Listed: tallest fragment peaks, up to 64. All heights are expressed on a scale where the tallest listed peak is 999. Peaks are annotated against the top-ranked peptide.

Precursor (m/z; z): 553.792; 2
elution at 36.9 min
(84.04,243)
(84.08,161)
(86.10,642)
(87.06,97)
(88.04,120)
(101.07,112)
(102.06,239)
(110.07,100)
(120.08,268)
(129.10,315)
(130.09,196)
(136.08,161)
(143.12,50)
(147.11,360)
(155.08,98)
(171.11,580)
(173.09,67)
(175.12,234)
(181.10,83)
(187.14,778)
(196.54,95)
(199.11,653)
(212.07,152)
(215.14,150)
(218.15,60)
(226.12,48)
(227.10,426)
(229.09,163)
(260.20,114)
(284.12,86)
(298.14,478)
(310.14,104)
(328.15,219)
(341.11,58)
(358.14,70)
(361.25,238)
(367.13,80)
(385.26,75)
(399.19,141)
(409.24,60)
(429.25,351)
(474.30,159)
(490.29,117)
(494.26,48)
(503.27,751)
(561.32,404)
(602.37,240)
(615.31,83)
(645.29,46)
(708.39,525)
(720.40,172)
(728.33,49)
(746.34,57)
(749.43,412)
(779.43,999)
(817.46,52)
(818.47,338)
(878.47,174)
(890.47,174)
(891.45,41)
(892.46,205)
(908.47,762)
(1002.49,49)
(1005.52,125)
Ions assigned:
y_1 +K: 147.11
y_2 +L: 260.20
y_3 +T: 361.25
y_4 +E: 490.29
y_5 +A: 561.32
y_6 +F: 708.39
y_7 +A: 779.43
y_8 +E: 908.47
y_9 +P: 1005.52
y_9++: 503.27
b_2 +TP: 199.11
b_3 +E: 328.15
b_4 +A: 399.19
y_1-H2O: 129.10
y_1-NH3: 130.09
y_8-H2O: 890.47
y_8-NH3: 891.45
y_9-H2O++: 494.26
b_2-H2O: 181.10
b_3-H2O: 310.14
b_7-H2O: 728.33
a_2: 171.11
int TL-CO: 187.14
int TL: 215.14
int PE: 227.10
int PEA: 298.14
int PEAFAE: 645.29
imm. E-H2O: 84.04
imm. K-NH3: 84.08
imm. L/I: 86.10
imm. E: 102.06
imm. F: 120.08
Top hit: TPEAFAETLK (confidence 99%)
Formula: C50H79N11O17 | Intensity explained: 71% | Bonds covered: 9 of 9 | Protein match: Apurinic-apyrimidinic endonuclease 1 (SMACR_00377, A0A8S8ZLB2) | Protein positions: 316-325 | Species: Sordaria macrospora | Measured neutral mass: 1105.569 Da | Order not shown by the fragments: none
Another precursor seems to contribute: NNEFQSLVR (2+), giving y_1 175.12, b_2 229.09, b_3 358.14, y_4 474.30, y_5 602.37, y_6 749.43

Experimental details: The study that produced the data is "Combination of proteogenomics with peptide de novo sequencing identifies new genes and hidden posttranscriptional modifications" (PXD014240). Sample: Sordaria macrospora. Experimental condition: strain: R19027 (wild type); genotype: wild type; genome: PRJNA391581; material: mycelium; time: 7 days; medium: BMM liquid medium; method: trypsin digestion, pH 8. Protease: trypsin.